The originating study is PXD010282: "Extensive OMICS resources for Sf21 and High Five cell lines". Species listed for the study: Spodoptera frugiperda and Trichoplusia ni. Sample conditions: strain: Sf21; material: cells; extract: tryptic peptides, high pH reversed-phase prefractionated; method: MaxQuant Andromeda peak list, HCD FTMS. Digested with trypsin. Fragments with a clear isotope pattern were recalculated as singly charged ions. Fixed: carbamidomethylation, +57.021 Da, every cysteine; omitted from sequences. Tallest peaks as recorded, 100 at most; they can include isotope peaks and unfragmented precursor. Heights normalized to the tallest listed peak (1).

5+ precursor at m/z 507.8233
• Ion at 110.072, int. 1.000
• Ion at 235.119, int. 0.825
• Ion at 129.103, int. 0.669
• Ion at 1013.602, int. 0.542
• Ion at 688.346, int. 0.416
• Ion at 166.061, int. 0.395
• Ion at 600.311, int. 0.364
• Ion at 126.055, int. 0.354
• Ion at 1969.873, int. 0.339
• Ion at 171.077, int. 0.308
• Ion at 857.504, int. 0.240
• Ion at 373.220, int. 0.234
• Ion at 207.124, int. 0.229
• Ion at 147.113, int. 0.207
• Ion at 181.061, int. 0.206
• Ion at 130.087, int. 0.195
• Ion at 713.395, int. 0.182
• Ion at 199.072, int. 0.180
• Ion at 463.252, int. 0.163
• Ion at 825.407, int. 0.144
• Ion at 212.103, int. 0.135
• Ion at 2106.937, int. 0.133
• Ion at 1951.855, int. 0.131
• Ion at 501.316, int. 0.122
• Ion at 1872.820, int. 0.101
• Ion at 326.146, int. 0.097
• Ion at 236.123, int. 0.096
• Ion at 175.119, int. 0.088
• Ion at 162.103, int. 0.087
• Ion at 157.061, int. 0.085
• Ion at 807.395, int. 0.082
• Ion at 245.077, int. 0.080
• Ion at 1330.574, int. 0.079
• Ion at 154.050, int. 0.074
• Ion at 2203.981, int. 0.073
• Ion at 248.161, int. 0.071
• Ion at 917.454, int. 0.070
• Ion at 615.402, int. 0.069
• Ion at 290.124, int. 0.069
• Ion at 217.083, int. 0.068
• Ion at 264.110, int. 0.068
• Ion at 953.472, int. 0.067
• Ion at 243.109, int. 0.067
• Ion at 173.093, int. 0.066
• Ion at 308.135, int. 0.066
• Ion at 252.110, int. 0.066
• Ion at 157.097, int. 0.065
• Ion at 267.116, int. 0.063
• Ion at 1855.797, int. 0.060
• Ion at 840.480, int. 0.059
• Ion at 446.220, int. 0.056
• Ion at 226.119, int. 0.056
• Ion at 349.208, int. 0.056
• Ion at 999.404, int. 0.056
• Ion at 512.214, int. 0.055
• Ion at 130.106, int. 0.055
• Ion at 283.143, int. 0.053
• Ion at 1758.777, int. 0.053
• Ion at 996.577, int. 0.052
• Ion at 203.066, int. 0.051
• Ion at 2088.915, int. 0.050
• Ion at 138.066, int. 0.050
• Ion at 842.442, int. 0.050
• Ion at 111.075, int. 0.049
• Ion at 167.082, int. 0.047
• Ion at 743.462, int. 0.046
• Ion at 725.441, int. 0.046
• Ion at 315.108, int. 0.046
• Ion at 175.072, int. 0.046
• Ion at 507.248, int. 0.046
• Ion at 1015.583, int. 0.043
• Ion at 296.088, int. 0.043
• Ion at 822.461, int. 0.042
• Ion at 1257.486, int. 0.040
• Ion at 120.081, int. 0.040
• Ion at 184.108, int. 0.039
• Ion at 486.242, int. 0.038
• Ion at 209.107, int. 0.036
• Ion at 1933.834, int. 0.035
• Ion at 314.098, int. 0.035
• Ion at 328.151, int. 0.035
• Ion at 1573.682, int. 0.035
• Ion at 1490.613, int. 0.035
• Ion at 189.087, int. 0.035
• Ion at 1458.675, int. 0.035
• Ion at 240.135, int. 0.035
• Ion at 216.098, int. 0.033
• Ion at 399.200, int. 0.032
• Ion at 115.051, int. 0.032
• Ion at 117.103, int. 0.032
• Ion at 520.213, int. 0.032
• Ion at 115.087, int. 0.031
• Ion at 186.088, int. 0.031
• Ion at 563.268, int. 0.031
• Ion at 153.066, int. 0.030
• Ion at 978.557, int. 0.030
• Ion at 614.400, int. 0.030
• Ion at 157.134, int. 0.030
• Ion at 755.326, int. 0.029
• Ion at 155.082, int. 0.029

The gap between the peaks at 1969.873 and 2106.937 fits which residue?
The difference is 137.064, which corresponds to histidine (H), residue mass 137.059.

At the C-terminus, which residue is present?
K, that is, lysine.

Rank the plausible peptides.
ESDPHPNANDKDEDEEIHNTTK (prob. 99%)

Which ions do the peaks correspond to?
110.072	H immonium
129.103	y1-H2O
600.311	y5
1969.873	y17
147.113	y1
130.087	y1-NH3
713.395	y6
199.072	b2-H2O
463.252	y4
825.407	y7-NH3
2106.937	y18
1951.855	y17-H2O
1872.820	y16
1330.574	y11
2203.981	y19
248.161	y2
217.083	b2
953.472	y8-H2O
1855.797	y16-NH3
446.220	y4-NH3
349.208	y3
512.214	internal-PNAND
130.106	y1-H2O M+1
283.143	internal-PNA
1758.777	y15
2088.915	y18-H2O
842.442	y7
111.075	H immonium M+1
486.242	y8^2
314.098	b3-H2O
189.087	a2
1458.675	y12

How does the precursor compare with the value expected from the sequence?
Calculated m/z 507.8231 implies an error of +0.3 ppm.

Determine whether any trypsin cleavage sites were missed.
1 skipped, after K11.

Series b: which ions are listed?
b2.